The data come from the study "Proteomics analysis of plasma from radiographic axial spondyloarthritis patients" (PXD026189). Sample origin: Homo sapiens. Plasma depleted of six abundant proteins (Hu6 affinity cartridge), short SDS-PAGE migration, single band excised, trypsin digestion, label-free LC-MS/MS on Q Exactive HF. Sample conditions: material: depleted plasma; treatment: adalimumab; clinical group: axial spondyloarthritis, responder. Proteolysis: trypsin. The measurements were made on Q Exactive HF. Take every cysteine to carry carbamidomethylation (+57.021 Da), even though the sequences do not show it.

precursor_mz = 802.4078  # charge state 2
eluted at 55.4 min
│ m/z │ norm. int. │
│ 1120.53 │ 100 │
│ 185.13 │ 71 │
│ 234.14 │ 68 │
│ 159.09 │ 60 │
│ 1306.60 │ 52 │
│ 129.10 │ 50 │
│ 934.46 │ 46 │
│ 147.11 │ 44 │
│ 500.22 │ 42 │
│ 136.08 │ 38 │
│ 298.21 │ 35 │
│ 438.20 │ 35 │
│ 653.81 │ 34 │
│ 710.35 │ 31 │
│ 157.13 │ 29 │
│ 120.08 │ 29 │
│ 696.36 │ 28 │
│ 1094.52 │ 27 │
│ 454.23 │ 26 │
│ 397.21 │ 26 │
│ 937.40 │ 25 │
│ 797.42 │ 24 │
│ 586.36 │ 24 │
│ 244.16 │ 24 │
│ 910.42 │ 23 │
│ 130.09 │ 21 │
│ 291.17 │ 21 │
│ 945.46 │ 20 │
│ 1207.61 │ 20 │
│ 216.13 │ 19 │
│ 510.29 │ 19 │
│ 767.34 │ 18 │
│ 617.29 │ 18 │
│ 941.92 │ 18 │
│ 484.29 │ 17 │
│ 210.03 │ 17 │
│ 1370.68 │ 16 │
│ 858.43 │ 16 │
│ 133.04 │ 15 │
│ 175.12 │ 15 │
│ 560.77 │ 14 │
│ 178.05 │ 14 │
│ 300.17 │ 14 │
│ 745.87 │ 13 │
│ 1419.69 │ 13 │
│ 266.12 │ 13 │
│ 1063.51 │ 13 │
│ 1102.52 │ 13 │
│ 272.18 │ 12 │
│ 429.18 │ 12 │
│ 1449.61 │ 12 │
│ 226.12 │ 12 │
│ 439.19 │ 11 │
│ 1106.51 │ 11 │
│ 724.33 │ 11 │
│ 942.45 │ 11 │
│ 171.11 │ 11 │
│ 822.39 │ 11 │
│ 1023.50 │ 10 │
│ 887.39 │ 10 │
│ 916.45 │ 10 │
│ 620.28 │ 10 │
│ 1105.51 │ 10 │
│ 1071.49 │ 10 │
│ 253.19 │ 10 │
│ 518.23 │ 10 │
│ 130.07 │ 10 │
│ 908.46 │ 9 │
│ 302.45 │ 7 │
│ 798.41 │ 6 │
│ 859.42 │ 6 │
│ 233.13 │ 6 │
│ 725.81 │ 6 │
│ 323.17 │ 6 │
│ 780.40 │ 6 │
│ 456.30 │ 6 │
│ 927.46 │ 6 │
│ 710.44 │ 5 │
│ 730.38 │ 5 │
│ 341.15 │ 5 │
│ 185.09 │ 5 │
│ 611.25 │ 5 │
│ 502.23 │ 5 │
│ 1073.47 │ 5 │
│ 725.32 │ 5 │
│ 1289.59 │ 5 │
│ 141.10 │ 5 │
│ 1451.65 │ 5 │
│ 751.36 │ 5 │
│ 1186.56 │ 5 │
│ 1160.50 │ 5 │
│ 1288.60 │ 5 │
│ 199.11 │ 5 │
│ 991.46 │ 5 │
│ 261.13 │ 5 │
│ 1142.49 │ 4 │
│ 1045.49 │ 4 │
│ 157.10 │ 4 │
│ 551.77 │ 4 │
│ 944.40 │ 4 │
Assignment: LALWGEHTGQ(+0.98)LYSK
Chance of being right: 0.98
Molecular formula: C74H110N18O22
Theoretical neutral mass: 1602.8042 Da
Matched intensity: 56%
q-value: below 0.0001
Source protein: Apolipoprotein B-100 (APOB, P04114)
Organism: Homo sapiens
Precursor neutral mass: 1602.801 Da
Residues whose order the peaks leave open: H7-T8, G9-Q10
What each peak is: 147.11 y1 +K; 234.14 y2 +S; 397.21 y3 +Y; 510.29 y4 +L; 696.36 y6 +GQ(+0.98); 934.46 y8 +HT; 1063.51 y9 +E; 1120.53 y10 +G; 560.77 y10++; 1306.60 y11 +W; 653.81 y11++; 1419.69 y12 +L; 710.35 y12++; 745.87 y13++ +A; 185.13 b2 +LA; 298.21 b3 +L; 484.29 b4 +W; 908.46 b8; 1094.52 b10 +GQ(+0.98); 1207.61 b11 +L; 1370.68 b12 +Y; 129.10 y1-H2O; 130.09 y1-NH3; 216.13 y2-H2O; 916.45 y8-H2O; 1045.49 y9-H2O; 1102.52 y10-H2O; 551.77 y10-H2O++; 1288.60 y11-H2O; 1289.59 y11-NH3; 157.13 a2; 456.30 a4; 272.18 LW-CO internal; 300.17 LW internal; 136.08 immonium Y; 159.09 immonium W